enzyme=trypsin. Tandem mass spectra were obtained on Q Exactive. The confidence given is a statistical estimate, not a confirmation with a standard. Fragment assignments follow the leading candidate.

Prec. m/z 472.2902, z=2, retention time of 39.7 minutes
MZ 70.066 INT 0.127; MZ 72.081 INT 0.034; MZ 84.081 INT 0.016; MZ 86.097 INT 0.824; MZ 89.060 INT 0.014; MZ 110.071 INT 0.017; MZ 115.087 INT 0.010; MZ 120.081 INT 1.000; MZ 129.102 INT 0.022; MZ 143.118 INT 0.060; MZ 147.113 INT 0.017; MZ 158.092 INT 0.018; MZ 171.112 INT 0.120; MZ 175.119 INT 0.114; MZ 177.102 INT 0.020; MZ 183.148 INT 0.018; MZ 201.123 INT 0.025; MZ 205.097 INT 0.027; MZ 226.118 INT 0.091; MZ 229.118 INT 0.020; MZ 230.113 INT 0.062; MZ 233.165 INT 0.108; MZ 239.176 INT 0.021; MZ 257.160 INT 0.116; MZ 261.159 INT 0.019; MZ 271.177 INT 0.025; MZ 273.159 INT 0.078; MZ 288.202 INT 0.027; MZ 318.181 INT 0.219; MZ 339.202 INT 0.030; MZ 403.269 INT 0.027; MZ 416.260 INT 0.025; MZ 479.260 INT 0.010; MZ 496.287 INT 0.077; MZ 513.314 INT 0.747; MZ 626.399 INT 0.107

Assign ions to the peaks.
y1 +R 175.119, y2 +I 288.202, y3 +Q 416.260, y4 +P 513.314, y4^2+ 257.160, y5 +L 626.399, b2 +LG 171.112, b3 +F 318.181, y1-17 158.092, y2-17 271.177, y4-17 496.287, a2 143.118, internal GF-28 177.102, internal GF 205.097, internal PQ 226.118, internal FL-28 233.165, internal FL 261.159, internal LPQ 339.202, immonium P 70.066, immonium L/I 86.097, immonium F 120.081

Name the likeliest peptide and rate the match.
LGFLPQIR (prob. 0.99)

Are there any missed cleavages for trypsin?
None were missed.

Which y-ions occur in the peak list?
y1, y2, y3, y4 and y5.

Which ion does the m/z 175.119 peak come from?
m/z 175.119 represents y1, namely the last residue (R), charge 1+.

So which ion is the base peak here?
The peak at m/z 120.081 belongs to immonium F, i.e. the immonium ion of phenylalanine.